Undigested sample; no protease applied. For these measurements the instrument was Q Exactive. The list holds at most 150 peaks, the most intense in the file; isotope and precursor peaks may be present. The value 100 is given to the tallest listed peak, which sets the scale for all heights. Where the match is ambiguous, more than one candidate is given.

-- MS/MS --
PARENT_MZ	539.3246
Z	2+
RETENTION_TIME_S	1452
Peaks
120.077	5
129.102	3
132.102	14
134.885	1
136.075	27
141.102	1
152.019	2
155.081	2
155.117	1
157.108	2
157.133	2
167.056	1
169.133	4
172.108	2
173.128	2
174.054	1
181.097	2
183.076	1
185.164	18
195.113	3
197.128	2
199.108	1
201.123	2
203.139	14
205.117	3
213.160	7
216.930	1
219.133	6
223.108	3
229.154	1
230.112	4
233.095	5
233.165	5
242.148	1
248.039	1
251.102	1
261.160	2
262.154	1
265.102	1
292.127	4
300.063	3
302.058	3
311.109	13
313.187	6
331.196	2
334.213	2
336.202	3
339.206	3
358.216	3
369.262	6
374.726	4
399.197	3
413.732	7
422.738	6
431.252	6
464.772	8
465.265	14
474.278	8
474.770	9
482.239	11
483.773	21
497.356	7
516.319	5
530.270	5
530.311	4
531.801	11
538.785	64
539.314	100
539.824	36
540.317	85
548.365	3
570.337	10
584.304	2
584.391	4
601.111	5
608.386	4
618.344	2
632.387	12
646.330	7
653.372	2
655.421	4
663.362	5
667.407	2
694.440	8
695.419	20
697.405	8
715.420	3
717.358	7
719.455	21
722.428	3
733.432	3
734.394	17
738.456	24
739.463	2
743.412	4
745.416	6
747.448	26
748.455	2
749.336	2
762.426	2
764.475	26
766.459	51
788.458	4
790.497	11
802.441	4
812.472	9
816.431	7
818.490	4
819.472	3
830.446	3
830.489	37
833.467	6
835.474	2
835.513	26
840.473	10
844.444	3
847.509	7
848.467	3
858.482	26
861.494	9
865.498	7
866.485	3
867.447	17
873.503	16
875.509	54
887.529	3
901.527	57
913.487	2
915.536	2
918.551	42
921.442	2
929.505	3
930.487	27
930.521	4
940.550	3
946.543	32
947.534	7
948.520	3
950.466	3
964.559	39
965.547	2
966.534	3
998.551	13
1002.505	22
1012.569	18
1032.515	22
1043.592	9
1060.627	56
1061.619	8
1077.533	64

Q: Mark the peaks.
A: 132.102 is y1 +L, 203.139 is y2 +A, 331.196 is y3 +Q, 865.498 is y7, 964.559 is y8 +V, 213.160 is b2 +LV, 369.262 is b3 +R, 497.356 is b4 +K, 584.391 is b5 +S, 747.448 is b6 +Y, 875.509 is b7 +Q, 946.543 is b8 +A, 313.187 is y3-H2O, 848.467 is y7-NH3, 947.534 is y8-NH3, 858.482 is b7-NH3, 464.772 is b8-H2O(2+), 465.265 is b8-NH3(2+), 185.164 is a2, 719.455 is a6, 918.551 is a8, 136.075 is imm(Y), 748.455 is b6 13C

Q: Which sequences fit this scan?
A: LVRKSYQAL [0.99]